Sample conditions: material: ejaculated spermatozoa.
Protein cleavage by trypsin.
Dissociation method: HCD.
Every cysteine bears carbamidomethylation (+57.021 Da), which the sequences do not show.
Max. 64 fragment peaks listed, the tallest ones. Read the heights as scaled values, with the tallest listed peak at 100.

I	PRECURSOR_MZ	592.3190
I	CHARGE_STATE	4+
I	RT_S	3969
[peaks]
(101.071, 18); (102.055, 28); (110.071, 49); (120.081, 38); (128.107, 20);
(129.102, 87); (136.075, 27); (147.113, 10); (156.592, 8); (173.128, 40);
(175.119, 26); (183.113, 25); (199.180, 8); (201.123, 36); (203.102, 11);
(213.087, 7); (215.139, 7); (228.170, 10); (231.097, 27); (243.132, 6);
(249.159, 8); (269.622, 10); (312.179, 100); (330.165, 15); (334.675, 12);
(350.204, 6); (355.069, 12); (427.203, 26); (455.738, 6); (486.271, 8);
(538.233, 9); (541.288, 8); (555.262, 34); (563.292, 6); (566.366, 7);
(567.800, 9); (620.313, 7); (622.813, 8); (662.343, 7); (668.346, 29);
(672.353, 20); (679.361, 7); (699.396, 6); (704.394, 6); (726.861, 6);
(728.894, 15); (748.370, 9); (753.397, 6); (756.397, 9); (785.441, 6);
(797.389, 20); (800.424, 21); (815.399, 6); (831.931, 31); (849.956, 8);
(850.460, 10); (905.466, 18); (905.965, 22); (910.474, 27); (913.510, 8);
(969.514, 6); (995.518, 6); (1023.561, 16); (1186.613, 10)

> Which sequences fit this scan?
VTEVKFPLEHYILELQDHR - 99%

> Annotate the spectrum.
101.071: immonium Q, 102.055: immonium E, 110.071: immonium H, 120.081: immonium F, 136.075: immonium Y, 156.592: y2++, 173.128: a2, 175.119: y1, 183.113: b2-H2O, 201.123: b2, 203.102: internal TE-CO, 213.087: internal TE-H2O, 215.139: internal LE-CO, 228.170: internal VK, 231.097: internal TE, 243.132: internal LE, 269.622: y4-NH3++, 312.179: y2, 330.165: b3, 334.675: y5++, 427.203: y3, 455.738: y7++, 538.233: y4-NH3, 555.262: y4, 662.343: y10++, 668.346: y5, 672.353: b11++, 704.394: b6, 726.861: y11++, 728.894: b12++, 753.397: internal PLEHYI, 756.397: y18+++, 785.441: b13++, 797.389: y6, 831.931: y13++, 849.956: b14++, 850.460: b14++ 13C, 905.466: y14++, 905.965: y14++ 13C, 910.474: y7, 969.514: y15++, 1023.561: y8, 1186.613: y9